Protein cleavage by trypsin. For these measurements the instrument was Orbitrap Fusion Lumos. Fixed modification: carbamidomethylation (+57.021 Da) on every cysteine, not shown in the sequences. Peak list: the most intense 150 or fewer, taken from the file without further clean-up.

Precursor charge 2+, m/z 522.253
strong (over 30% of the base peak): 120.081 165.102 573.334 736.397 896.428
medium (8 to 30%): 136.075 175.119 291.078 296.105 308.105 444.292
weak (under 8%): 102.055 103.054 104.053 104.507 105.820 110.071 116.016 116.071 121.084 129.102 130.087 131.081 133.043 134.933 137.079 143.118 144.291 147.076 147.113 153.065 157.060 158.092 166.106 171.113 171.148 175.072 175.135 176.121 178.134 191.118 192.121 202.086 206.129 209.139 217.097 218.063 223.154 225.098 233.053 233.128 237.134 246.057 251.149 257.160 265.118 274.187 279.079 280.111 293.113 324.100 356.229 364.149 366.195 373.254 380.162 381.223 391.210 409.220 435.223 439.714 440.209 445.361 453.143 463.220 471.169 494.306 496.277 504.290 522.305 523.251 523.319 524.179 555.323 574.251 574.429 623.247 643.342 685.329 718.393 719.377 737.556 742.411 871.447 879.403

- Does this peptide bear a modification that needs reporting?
  Nope.

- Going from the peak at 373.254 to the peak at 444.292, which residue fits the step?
  Subtraction gives 71.038, which matches the residue mass of alanine (A) (71.037).

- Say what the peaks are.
  102.055 imm E, 120.081 imm F, 121.084 imm F isotope, 133.043 imm C(cam), 136.075 imm Y, 137.079 imm Y isotope, 143.118 internal AV-CO, 158.092 y1-NH3+, 171.113 internal AV, 175.119 y1+, 176.121 y1+ isotope, 257.160 y2-NH3+, 265.118 internal YE-CO, 274.187 y2+, 280.111 a2+, 293.113 internal YE, 296.105 internal CY-CO, 308.105 b2+, 324.100 internal CY, 356.229 y3-NH3+, 364.149 internal YEA, 373.254 y3+, 439.714 y7-H2O++, 440.209 y7-NH3++, 444.292 y4+, 453.143 internal CYE, 463.220 internal YEAV, 471.169 b3+, 524.179 internal CYEA, 555.323 y5-H2O+, 573.334 y5+, 718.393 y6-H2O+, 719.377 y6-NH3+, 736.397 y6+, 879.403 y7-NH3+, 896.428 y7+

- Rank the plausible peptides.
  FCYEAVVR (confidence 99%)

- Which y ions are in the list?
  y1, y2, y3, y4, y5, y6 and y7.